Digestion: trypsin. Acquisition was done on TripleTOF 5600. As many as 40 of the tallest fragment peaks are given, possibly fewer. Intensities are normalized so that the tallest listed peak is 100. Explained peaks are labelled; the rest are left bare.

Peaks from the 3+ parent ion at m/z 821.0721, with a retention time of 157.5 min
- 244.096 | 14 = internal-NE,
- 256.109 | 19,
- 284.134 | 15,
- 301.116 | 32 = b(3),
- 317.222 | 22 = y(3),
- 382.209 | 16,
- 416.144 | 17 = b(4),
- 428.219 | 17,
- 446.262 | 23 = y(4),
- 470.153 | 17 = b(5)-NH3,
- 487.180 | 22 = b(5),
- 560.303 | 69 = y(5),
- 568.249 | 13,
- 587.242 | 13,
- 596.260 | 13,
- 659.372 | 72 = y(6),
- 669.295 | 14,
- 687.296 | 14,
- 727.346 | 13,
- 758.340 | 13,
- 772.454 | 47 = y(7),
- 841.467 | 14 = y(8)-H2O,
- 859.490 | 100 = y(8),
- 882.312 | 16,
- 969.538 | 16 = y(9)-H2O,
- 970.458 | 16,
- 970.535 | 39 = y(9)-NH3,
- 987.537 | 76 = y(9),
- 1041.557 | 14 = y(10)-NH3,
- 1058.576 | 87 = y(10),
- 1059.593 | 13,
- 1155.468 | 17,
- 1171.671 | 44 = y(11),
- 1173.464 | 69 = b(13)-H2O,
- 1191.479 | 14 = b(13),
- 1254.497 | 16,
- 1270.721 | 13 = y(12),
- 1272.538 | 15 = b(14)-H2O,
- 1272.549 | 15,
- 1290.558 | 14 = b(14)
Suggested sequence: ANDDAGDGTTTATVLAQSIVNEGLK (confidence 99%)
Molecular formula: C101H169N29O42
Monoisotopic mass: 2460.1980 Da
Order not fixed by the main ion series: A1-D3, G6-T13, G23-K25